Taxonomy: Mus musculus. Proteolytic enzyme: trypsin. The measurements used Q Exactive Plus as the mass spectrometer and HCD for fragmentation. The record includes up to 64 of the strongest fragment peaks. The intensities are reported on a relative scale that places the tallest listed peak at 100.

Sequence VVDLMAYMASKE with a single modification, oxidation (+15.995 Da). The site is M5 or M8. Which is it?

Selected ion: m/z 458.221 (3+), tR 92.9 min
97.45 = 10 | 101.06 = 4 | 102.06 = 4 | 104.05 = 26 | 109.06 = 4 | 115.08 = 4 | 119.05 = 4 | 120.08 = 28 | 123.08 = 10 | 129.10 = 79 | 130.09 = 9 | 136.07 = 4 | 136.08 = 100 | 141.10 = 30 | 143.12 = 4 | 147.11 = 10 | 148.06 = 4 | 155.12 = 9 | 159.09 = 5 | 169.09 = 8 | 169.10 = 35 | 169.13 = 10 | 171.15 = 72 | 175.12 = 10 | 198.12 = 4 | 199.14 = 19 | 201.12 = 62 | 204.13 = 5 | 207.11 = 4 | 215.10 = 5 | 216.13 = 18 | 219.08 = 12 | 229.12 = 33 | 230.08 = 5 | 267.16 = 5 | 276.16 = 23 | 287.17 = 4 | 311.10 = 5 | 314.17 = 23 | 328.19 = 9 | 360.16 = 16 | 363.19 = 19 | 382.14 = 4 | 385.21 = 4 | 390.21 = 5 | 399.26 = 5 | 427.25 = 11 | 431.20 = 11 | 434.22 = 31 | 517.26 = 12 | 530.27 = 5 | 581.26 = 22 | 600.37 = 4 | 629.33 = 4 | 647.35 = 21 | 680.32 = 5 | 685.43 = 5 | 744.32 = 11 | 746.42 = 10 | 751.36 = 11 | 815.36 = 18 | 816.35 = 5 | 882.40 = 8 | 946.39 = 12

The site that agrees with y5 at 581.26, y6 at 744.32 and y7 at 815.36 is M8 and not M5. The site is M8: VVDLMAYM[Oxidation]ASKE.

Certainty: confident
Peak annotations:
102.06	E immonium
104.05	M immonium
136.08	Y immonium
148.06	y1
171.15	a2
198.12	SK-H2O internal
199.14	b2
201.12	DL-CO internal
215.10	VD internal
216.13	SK internal
219.08	M[Oxidation]A internal
229.12	DL internal
276.16	y2
287.17	ASK internal
311.10	YM[Oxidation] internal
314.17	b3
328.19	VDL internal
360.16	DLM internal
363.19	y3
382.14	AYM[Oxidation] internal
399.26	a4
427.25	b4
431.20	DLMA internal
434.22	y4
517.26	y5-CH4SO
581.26	y5
629.33	b6
680.32	y6-CH4SO
744.32	y6
751.36	y7-CH4SO
815.36	y7
882.40	y8-CH4SO